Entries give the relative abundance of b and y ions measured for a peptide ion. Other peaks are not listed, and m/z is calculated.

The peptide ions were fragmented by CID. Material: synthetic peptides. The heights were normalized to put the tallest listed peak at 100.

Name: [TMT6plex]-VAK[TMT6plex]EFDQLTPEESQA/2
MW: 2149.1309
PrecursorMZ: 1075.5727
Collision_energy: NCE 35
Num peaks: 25
329.239 3 b1
400.276 3 b2
638.869 16 b7++
660.284 79 y6
695.411 26 b8++
745.935 66 b9++
757.534 8 b3
761.331 19 y7
794.461 4 b10++
858.982 26 b11++
874.415 3 y8
886.576 10 b4
923.504 76 b12++
967.020 30 b13++
1002.474 13 y9
1031.049 75 b14++
1033.645 12 b5
1148.672 94 b6
1276.730 21 b7
1389.814 42 b8
1490.862 100 b9
1716.957 3 b11
1750.870 2 y13
1821.907 4 y14
1846.000 2 b12

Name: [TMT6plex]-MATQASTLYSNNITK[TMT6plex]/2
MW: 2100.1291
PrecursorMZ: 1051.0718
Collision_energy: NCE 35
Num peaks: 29
361.211 19 b1
376.276 27 y1
432.248 29 b2
477.323 54 y2
533.295 25 b3
590.407 18 y3
591.340 2 y8++
661.354 61 b4
704.450 33 y4
732.391 76 b5
818.493 27 y5
819.423 50 b6
905.525 100 y6
920.471 41 b7
1033.555 98 b8
1068.589 98 y7
1181.673 51 y8
1196.618 63 b9
1282.720 47 y9
1283.650 34 b10
1369.752 68 y10
1397.693 13 b11
1440.790 53 y11
1511.736 21 b12
1568.848 22 y12
1624.820 23 b13
1669.896 22 y13
1725.868 18 b14
1740.933 21 y14

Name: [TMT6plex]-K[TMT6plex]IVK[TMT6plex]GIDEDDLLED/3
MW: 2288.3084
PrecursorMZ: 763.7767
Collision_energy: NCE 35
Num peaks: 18
350.760 1 b2++
400.294 1 b3++
578.923 4 b4++
587.428 2 b1
604.282 2 y5
607.434 1 b5++
663.976 4 b6++
700.512 2 b2
719.309 100 y6
721.489 17 b7++
745.875 4 y11++
786.010 3 b8++
843.524 10 b9++
848.352 1 y7
901.037 34 b10++
957.579 48 b11++
1014.121 36 b12++
1078.643 1 b13++

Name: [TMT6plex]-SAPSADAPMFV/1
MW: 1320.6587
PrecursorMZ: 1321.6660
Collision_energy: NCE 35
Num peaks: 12
388.239 5 b2
493.248 3 y4
564.285 1 y5
572.324 4 b4
643.361 7 b5
758.388 100 b6
829.425 44 b7
926.478 4 b8
934.434 11 y9
1005.471 4 y10
1057.519 15 b9
1204.587 30 b10

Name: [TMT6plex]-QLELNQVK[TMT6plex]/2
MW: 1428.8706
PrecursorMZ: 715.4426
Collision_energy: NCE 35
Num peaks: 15
358.229 55 b1
359.226 14 y4++
376.276 86 y1
471.313 33 b2
475.344 37 y2
480.290 7 y6++
600.355 100 b3
603.403 23 y3
717.446 1 y4
827.482 24 b5
830.530 63 y5
955.541 37 b6
959.572 41 y6
1054.609 62 b7
1072.656 74 y7

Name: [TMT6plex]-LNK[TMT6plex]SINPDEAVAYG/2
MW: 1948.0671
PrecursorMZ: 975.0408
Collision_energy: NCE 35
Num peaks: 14
613.387 2 b7++
670.901 37 b8++
735.422 40 b9++
770.940 7 b10++
814.555 3 b3
820.475 100 b11++
821.368 5 y8
901.587 46 b4
935.411 1 y9
1014.671 7 b5
1128.714 17 b6
1340.794 3 b8
1469.836 2 b9
1639.942 1 b11

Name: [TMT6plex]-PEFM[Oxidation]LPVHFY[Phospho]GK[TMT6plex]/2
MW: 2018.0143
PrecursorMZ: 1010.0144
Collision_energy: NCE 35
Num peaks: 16
376.276 3 y1
456.266 1 b2
603.334 2 b3
676.327 2 y3
750.369 2 b4
782.385 1 y10++
822.380 1 b11++
823.395 3 y4
863.453 4 b5
960.454 100 y5
1059.523 2 y6
1156.575 6 y7
1196.634 1 b8
1269.659 2 y8
1563.763 1 y10
1643.753 2 b11

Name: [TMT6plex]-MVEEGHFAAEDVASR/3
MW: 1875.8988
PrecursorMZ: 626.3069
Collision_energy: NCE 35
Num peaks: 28
262.151 2 y2
333.188 4 y3
361.211 1 b1
432.257 26 y4
456.726 100 b6++
460.279 2 b2
483.238 1 y9++
530.260 61 b7++
547.283 14 y5
551.767 9 y10++
565.779 64 b8++
580.278 16 y11++
589.322 13 b3
601.297 16 b9++
644.799 4 y12++
665.819 13 b10++
676.326 20 y6
718.364 29 b4
723.332 36 b11++
747.363 47 y7
758.855 3 y14++
772.866 6 b12++
775.386 42 b5
808.385 5 b13++
818.400 76 y8
851.901 4 b14++
912.445 10 b6
965.469 46 y9

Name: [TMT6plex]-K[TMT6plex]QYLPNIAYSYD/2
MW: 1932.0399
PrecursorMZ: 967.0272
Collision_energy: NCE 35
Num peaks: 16
547.203 1 y4
601.869 43 b6++
658.411 54 b7++
693.929 100 b8++
715.487 5 b2
775.461 33 b9++
818.977 42 b10++
878.550 19 b3
900.508 3 b11++
942.420 9 y8
991.634 53 b4
1055.504 2 y9
1202.730 6 b6
1315.814 9 b7
1386.851 8 b8
1549.914 2 b9

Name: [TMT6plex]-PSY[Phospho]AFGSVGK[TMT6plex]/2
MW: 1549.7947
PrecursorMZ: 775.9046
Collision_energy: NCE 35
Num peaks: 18
376.276 18 y1
414.255 5 b2
433.297 34 y2
447.766 1 y7++
532.366 12 y3
619.398 19 y4
657.285 9 b3
676.419 28 y5
728.322 100 b4
823.488 18 y6
875.390 19 b5
894.525 11 y7
932.412 12 b6
1019.444 2 b7
1118.512 3 b8
1137.554 5 y8
1175.534 10 b9
1224.586 6 y9

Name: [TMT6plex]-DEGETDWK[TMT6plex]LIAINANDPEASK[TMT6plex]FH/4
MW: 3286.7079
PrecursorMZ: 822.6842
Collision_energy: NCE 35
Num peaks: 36
303.145 2 y2
345.197 2 b1
374.221 1 y4++
409.740 4 y5++
474.240 3 b2
522.787 33 y7++
580.301 2 y8++
637.322 3 y9++
660.304 5 b4
672.841 4 y10++
710.361 16 b8++
729.862 2 y11++
742.760 5 y16+++
747.435 9 y4
761.352 1 b5
766.904 16 b9++
786.404 2 y12++
804.786 24 y17+++
823.445 3 b10++
858.964 22 b11++
876.378 21 b6
878.465 4 y14++
915.506 19 b12++
935.007 1 y15++
947.515 3 y6
972.528 11 b13++
981.847 1 y22+++
995.864 13 b21+++
1008.046 8 b14++
1044.568 43 y7
1065.068 9 b15++
1113.636 7 y16++
1122.581 100 b16++
1159.594 2 y8
1235.629 3 b18++
1273.637 2 y9

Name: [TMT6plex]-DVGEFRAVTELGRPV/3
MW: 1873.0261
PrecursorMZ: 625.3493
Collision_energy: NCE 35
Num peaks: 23
215.139 16 y2
345.197 50 b1
428.262 11 y4
444.266 18 b2
467.253 24 b6++
501.287 55 b3
502.772 18 b7++
541.346 66 y5
549.325 8 y10++
552.306 8 b8++
630.330 61 b4
667.351 87 b10++
670.388 16 y6
687.380 3 y12++
715.891 21 y13++
723.893 29 b11++
752.404 29 b12++
765.425 100 y14++
771.436 45 y7
777.398 11 b5
830.454 8 b13++
870.504 21 y8
941.541 42 y9

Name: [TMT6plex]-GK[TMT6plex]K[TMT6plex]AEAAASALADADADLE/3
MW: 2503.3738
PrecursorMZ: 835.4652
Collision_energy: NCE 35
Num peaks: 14
562.235 8 y5
601.397 8 b5++
672.434 12 b7++
707.953 8 b8++
751.469 12 b9++
786.987 100 b10++
843.529 19 b11++
879.048 27 b12++
936.562 35 b13++
972.080 15 b14++
1029.594 23 b15++
1065.112 35 b16++
1122.626 58 b17++
1179.168 4 b18++

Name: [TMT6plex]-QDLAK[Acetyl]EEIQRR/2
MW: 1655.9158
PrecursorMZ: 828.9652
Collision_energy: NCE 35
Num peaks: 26
331.220 2 y2
351.206 1 y5++
358.229 14 b1
459.279 1 y3
473.256 100 b2
478.766 2 b6++
536.299 2 y8++
543.287 1 b7++
572.363 17 y4
586.340 14 b3
592.841 52 y9++
599.829 2 b8++
650.354 15 y10++
657.377 16 b4
663.859 1 b9++
701.405 18 y5
741.909 31 b10++
956.525 32 b6
1000.553 3 y7
1071.591 6 y8
1085.568 30 b7
1184.675 52 y9
1198.652 11 b8
1299.702 4 y10
1326.710 8 b9
1482.811 55 b10